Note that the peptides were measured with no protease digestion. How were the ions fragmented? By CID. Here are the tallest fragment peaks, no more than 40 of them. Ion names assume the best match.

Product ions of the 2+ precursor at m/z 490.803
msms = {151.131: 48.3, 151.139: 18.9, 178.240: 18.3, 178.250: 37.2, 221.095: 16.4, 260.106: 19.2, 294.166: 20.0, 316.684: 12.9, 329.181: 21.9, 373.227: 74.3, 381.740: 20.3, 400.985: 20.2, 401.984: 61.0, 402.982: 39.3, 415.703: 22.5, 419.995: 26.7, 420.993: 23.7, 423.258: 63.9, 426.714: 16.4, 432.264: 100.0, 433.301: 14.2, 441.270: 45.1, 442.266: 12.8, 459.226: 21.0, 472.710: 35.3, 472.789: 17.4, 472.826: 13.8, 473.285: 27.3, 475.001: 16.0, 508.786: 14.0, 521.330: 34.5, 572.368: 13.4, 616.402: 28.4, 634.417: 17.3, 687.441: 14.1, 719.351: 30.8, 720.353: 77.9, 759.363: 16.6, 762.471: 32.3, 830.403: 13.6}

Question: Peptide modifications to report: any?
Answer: No modifications to list.

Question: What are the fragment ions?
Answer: 687.441 = y6, 294.166 = b2, 521.330 = b4, 634.417 = b5, 762.471 = b6, 381.740 = b6^2+, 432.264 = b7^2+, 329.181 = y3-H2O, 442.266 = y4-H2O, 616.402 = b5-H2O, 373.227 = b6-NH3^2+, 423.258 = b7-H2O^2+

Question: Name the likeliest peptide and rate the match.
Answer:
1. HRVKIQTV, 99%

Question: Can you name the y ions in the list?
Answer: y6.

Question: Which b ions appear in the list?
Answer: b2, b4, b5, b6 and b7.